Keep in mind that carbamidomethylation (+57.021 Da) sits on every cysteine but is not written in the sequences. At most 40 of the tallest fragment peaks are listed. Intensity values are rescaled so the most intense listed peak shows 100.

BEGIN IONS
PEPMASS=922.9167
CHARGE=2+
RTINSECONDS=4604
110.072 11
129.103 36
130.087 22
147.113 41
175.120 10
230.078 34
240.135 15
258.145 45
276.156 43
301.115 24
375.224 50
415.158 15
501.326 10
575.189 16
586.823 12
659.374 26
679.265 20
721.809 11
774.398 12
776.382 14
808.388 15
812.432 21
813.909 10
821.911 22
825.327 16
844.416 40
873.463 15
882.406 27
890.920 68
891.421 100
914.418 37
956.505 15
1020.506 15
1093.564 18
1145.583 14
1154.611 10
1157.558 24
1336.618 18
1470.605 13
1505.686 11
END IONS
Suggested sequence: NDANCIHM(+15.99)VDNGIVEK, 0.99
Mods: oxidation on M8
Elemental formula: C74H121N23O28S2
Theoretical neutral mass: 1843.8193 Da
Error: -0.2 ppm
Share of listed intensity explained: 74%
Cleavages seen: 13 of 15
Protein's organism: Homo sapiens
Precursor neutral mass: 1843.819 Da
Order not shown by the fragments: N1-D2, N11-G12
Peak labels:
| m/z | ion |
|---|---|
| 891.421 | precursor-CH4SO++ iso1 |
| 890.920 | precursor-CH4SO++ |
| 375.224 | y3 |
| 258.145 | y2-H2O |
| 276.156 | y2 |
| 147.113 | y1 |
| 129.103 | y1-H2O |
| 230.078 | b2 |
| 659.374 | y6 |
| 301.115 | b3 |
| 1157.558 | y10 |
| 130.087 | y1-NH3 |
| 679.265 | b12++ |
| 1093.564 | y10-CH4SO |
| 825.327 | b7 |
| 575.189 | b5 |
| 415.158 | b4 |
| 873.463 | y8 |
| 956.505 | y9-CH4SO |
| 1020.506 | y9 |
| 808.388 | y14++ |
| 776.382 | y14-CH4SO++ |
| 1470.605 | b13 |
| 774.398 | y7 |
| 110.072 | immonium H |
| 1505.686 | b14-CH4SO |

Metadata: Organism of origin: Homo sapiens. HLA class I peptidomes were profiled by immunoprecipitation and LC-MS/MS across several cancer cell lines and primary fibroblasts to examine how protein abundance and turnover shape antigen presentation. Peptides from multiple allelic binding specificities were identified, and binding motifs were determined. Experimental condition: material: cells; extract: HLA class I bound peptides (immunoprecipitation); fraction: SCX fraction 1. Spectra were acquired by HCD fragmentation.